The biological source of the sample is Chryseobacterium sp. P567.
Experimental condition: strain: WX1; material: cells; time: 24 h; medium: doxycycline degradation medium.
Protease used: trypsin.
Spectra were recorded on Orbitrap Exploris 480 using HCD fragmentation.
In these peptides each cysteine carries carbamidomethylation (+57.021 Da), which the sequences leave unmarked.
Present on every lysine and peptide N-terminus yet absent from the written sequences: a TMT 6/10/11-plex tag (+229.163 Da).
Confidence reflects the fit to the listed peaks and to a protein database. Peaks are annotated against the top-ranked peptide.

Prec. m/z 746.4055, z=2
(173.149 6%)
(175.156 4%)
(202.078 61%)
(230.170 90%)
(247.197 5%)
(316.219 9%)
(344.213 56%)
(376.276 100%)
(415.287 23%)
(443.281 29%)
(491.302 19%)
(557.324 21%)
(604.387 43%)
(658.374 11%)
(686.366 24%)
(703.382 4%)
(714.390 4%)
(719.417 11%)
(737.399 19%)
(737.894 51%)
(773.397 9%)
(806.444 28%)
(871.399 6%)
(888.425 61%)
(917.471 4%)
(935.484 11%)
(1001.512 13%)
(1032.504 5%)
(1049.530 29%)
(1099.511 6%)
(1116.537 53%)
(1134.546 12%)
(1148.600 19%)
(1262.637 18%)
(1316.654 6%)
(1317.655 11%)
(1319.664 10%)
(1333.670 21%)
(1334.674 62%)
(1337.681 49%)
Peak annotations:
376.276  y1
491.302  y2
604.387  y3
719.417  y4
806.444  y5
935.484  y6
1049.530  y7
1148.600  y8
344.213  b1
443.281  b2
557.324  b3
686.366  b4
773.397  b5
888.425  b6
1001.512  b7
1116.537  b8
917.471  y6-H2O
1032.504  y7-NH3
871.399  b6-NH3
1099.511  b8-NH3
316.219  a1
415.287  a2
658.374  a4
737.399  precursor-H2O²⁺
737.894  precursor-NH3²⁺
230.170  tag ion
Suggested sequence: NVNESDIDK [very high, 99%]
PTMs: only the fixed ones; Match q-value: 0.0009; Cleavage: one end was not made by the enzyme